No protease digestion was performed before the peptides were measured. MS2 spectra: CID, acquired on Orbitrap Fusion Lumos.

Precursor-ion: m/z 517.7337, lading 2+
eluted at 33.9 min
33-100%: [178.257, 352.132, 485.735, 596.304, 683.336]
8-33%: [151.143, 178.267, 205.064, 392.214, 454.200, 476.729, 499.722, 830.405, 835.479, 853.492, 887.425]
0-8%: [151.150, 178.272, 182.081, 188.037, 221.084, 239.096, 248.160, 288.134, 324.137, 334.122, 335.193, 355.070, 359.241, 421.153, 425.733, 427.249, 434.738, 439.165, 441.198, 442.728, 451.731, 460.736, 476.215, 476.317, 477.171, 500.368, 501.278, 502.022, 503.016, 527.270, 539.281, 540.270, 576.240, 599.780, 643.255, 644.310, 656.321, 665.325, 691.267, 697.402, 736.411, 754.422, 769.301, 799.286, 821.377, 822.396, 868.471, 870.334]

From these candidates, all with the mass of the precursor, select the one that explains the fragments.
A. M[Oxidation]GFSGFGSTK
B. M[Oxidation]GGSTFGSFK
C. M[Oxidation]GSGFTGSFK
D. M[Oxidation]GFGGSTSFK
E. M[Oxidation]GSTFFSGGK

M[Oxidation]GFSGFGSTK, listed as A.

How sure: almost certain
Assignments: 683.34 = y7, 485.74 = p-CH4SO^2, 352.13 = b3, 596.30 = y6, 830.41 = y8, 205.06 = b2, 392.21 = y4, 887.43 = y9, 421.15 = b4-H2O, 539.28 = y5, 439.17 = b4, 324.14 = a3, 335.19 = y3, 665.33 = y7-H2O, 248.16 = y2, 334.12 = b3-H2O, 288.13 = b3-CH4SO, 643.26 = b6, 769.30 = b8-H2O